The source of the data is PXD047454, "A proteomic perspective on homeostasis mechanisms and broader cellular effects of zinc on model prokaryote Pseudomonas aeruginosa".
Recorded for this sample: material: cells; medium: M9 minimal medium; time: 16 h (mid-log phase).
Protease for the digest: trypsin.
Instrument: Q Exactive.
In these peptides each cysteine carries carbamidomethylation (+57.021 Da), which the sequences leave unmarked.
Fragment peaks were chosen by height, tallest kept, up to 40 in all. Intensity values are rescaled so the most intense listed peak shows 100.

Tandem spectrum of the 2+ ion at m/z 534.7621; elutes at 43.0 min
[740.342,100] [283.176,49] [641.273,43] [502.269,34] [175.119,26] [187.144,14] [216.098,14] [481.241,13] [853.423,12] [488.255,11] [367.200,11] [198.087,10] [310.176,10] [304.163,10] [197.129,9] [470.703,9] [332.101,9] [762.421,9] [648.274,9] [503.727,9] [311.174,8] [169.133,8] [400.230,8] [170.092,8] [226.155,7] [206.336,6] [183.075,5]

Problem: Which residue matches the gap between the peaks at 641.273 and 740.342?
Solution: The separation is 99.069, consistent with valine (V) at residue mass 99.068.

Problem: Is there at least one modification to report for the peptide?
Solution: No, none to report.

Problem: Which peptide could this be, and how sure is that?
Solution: GGTIVCNGYK
Probability correct: 99%
Other possibilities: -

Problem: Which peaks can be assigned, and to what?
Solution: [(198.09, "b3-H2O"), (216.10, "b3"), (310.18, "y2"), (311.17, "b4-H2O"), (332.10, "CNG internal"), (367.20, "y3"), (481.24, "y4"), (641.27, "y5"), (740.34, "y6"), (853.42, "y7")]

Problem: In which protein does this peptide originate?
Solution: Biosynthetic arginine decarboxylase (speA, Q9HUX1), residues 149 to 158.

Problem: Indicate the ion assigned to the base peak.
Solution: Peak at m/z 740.342, assigned y6: the last 6 residues (VCNGYK), charge 1+.

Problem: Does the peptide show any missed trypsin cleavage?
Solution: Missed sites: 0.

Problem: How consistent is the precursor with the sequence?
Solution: Theoretical m/z 534.7608; mass error +2.5 ppm.